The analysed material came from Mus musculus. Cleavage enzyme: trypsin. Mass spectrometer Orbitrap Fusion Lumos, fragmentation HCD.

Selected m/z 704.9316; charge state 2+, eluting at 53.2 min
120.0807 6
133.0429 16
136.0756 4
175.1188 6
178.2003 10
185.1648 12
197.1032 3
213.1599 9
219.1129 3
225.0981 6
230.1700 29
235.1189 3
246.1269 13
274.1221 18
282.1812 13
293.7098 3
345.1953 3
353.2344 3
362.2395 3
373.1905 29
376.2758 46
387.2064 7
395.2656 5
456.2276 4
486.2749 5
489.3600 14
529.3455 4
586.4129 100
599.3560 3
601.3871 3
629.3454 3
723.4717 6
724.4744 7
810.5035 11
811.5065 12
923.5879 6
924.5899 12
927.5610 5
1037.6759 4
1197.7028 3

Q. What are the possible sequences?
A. VIC(cam)ILSHPIK(tmt)
Confidence in the match: 0.99
Alternative assignments: none in contention

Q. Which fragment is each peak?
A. [(586.41, "y_3"), (376.28, "y_1"), (373.19, "b_3"), (230.17, "tag ion"), (274.12, "internal IC(cam)"), (133.04, "C(cam) immonium"), (489.36, "y_2"), (246.13, "internal IC(cam)-CO"), (185.16, "a_2"), (810.50, "y_5"), (213.16, "b_2"), (387.21, "internal IC(cam)I"), (723.47, "y_4"), (923.59, "y_6"), (225.10, "internal SH"), (486.27, "b_4"), (345.20, "a_3"), (235.12, "internal HP"), (599.36, "b_5"), (197.10, "internal SH-CO")]

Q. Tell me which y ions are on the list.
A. y1, y2, y3, y4, y5 and y6.

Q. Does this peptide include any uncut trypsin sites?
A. None present.

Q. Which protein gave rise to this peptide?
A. Rab GDP dissociation inhibitor beta (Gdi2, Q61598), residues 300 to 309.

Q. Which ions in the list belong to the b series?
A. b2, b3, b4 and b5.